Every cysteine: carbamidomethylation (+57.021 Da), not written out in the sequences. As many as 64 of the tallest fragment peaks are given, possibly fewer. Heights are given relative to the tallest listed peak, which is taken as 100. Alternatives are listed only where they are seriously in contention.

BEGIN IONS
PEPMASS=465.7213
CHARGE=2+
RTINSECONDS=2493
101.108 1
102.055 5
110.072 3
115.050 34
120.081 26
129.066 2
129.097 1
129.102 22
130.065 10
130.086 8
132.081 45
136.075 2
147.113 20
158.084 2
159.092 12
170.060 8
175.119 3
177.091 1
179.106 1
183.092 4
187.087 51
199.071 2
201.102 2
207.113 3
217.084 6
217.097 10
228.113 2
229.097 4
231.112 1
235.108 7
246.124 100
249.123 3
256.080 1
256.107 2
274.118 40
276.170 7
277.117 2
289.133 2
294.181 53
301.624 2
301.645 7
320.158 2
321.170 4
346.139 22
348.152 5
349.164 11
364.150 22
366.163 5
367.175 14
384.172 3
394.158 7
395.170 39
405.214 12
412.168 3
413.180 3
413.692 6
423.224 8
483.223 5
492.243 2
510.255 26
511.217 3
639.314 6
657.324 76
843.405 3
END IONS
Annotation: y1 at 147.113, y2 at 294.181, y3 at 423.224, y4 at 510.255, y5 at 657.324, y6 at 843.405, b2 at 274.118, y1-H2O at 129.102, y1-NH3 at 130.086, y2-H2O at 276.170, y3-H2O at 405.214, y4-H2O at 492.243, y5-H2O at 639.314, y5-H2O^2 at 320.158, y6-NH3^2 at 413.692, b2-H2O at 256.107, a2 at 246.124, int. SE-H2O at 199.071, int. FS-CO at 207.113, int. SE at 217.084, int. FS-H2O at 217.097, int. FS at 235.108, int. EF-CO at 249.123, int. EF at 277.117, int. FSE-H2O at 346.139, int. FSE at 364.150, int. FSEF at 511.217, Imm-K at 101.108, Imm-E at 102.055, Imm-F at 120.081, Imm-W at 159.092
Likeliest peptide: SWFSEFK - almost certain, 99%
Mods: none
Error: -0.3 ppm
Matched intensity: 64%
Order taken from the database: none

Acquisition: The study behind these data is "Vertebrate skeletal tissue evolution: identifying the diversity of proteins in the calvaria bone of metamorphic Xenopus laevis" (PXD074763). The sample is from Xenopus laevis. Sample conditions: material: calvaria bone (frontoparietal); time: stage NF60 (metamorphic tadpole). Enzyme: trypsin. The measurements used Q Exactive HF-X as the mass spectrometer and HCD for fragmentation.